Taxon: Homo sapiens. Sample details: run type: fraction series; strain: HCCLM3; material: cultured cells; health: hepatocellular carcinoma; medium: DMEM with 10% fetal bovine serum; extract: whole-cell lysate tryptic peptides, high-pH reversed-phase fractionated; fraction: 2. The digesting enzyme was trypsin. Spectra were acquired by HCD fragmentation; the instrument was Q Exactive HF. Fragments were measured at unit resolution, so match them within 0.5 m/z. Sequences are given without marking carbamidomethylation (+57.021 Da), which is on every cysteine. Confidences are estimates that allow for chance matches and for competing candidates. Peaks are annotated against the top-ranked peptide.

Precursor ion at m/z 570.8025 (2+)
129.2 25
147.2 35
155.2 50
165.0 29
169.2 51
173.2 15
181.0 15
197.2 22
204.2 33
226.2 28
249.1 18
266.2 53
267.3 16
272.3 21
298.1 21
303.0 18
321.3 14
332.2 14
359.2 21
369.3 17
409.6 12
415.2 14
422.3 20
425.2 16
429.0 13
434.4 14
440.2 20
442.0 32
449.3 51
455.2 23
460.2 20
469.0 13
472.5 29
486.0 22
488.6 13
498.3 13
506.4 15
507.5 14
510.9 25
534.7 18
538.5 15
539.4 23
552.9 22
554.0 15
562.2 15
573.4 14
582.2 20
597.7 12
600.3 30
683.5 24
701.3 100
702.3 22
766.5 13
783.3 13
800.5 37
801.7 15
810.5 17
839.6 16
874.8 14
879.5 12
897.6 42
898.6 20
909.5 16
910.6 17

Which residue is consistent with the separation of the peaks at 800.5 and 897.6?
Difference 97.1, in line with proline (P) (residue mass 97.1).

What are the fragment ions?
701.3 -> y7+; 266.2 -> y2-H2O+; 449.3 -> y9++; 155.2 -> b2-H2O+; 897.6 -> y9+; 800.5 -> y8+; 147.2 -> y1+; 600.3 -> y6+; 226.2 -> b3-H2O+; 129.2 -> y1-H2O+; 702.3 -> y7+ isotope; 898.6 -> y9+ isotope; 422.3 -> b5-H2O+; 440.2 -> b5+; 839.6 -> b10-H2O+; 562.2 -> parent-H2O++; 173.2 -> b2+; 801.7 -> y8+ isotope; 879.5 -> y9-H2O+

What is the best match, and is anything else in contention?
ATAPVTGTTGHK 99%

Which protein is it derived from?
Retinoblastoma-like protein 1 (RBL1, P28749), residues 706 to 717.

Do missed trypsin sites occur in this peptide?
No, none.

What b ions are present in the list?
b2 and b5.